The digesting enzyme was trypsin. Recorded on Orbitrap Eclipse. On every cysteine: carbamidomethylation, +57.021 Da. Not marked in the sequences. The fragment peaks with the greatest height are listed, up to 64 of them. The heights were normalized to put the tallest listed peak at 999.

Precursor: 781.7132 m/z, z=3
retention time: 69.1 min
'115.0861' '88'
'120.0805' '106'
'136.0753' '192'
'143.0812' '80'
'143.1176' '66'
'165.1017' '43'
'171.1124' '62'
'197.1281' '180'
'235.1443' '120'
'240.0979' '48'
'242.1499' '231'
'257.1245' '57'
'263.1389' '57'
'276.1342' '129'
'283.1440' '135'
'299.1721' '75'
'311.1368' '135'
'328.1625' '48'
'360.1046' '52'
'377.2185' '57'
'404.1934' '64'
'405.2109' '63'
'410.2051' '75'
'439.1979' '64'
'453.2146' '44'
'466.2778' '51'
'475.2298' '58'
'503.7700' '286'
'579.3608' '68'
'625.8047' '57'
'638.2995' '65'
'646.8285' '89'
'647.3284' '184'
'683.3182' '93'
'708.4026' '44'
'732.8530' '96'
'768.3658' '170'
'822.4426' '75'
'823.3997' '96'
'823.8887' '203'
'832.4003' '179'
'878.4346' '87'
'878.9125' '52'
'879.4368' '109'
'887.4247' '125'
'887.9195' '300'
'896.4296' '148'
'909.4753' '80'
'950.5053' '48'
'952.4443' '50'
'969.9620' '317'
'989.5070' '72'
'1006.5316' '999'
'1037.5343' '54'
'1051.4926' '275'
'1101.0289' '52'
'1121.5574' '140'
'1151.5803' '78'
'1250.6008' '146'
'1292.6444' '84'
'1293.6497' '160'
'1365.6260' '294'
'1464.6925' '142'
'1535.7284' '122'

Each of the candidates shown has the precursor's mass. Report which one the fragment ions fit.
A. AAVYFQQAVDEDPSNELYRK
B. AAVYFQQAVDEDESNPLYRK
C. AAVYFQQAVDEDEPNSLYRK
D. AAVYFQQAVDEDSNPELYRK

Answer A: AAVYFQQAVDEDPSNELYRK. b and y ions matched to peaks: 25 for A, 22 for B, 22 for C and 23 for D.

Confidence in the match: 0.99
Peak assignments: 115.0861 -> a2, 120.0805 -> immonium F, 136.0753 -> immonium Y, 143.0812 -> b2, 143.1176 -> internal AV-CO, 171.1124 -> internal AV, 235.1443 -> internal VY-CO, 242.1499 -> b3, 257.1245 -> internal QQ, 263.1389 -> internal VY, 276.1342 -> internal FQ, 283.1440 -> internal YF-CO, 299.1721 -> internal QAV, 311.1368 -> internal YF, 328.1625 -> internal QQA, 360.1046 -> internal DED, 377.2185 -> a4, 404.1934 -> internal FQQ, 405.2109 -> b4, 410.2051 -> internal VYF, 439.1979 -> internal YFQ, 466.2778 -> y3, 475.2298 -> internal FQQA, 503.7700 -> y8^2, 579.3608 -> y4, 625.8047 -> y10^2, 683.3182 -> y11^2, 708.4026 -> y5, 732.8530 -> y12^2, 768.3658 -> y13^2, 822.4426 -> y6, 823.3997 -> y14-H2O^2, 823.8887 -> y14-NH3^2, 832.4003 -> y14^2, 879.4368 -> b8, 887.4247 -> y15-H2O^2, 887.9195 -> y15-NH3^2, 896.4296 -> y15^2, 909.4753 -> y7, 969.9620 -> y16^2, 989.5070 -> y8-NH3, 1006.5316 -> y8, 1051.4926 -> y17^2, 1101.0289 -> y18^2, 1121.5574 -> y9, 1250.6008 -> y10, 1365.6260 -> y11, 1464.6925 -> y12, 1535.7284 -> y13